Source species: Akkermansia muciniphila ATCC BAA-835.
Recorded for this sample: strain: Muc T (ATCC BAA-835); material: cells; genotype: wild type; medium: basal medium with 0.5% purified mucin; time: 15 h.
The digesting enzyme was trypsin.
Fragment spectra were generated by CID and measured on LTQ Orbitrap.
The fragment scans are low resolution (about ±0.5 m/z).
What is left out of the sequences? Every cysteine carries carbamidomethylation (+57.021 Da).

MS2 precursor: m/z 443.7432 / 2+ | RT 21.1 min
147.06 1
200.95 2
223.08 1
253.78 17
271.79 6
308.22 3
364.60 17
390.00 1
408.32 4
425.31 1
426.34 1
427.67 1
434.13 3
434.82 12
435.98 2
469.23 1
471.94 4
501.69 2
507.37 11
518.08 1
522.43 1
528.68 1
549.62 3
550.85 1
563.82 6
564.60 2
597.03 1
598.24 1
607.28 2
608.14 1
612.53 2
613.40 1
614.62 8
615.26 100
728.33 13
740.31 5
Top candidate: ASIPQGWK
How sure: 99%
PTMs: none | Elemental formula: C41H63N11O11 | Theoretical neutral mass: 885.4709 Da | Mass error: +1.1 ppm | Explained intensity: 64% | Bond coverage: 4 of 7 | Protein match: Tetratricopeptide TPR_2 repeat protein (Amuc_0025, B2UL83) | Position in protein: 640-647 | Species: Akkermansia muciniphila
Assignments: 615.26 (y5); 308.22 (y5 2+); 728.33 (y6); 364.60 (y6 2+); 408.32 (y7 2+); 740.31 (b7); 434.82 (precursor-H2O 2+)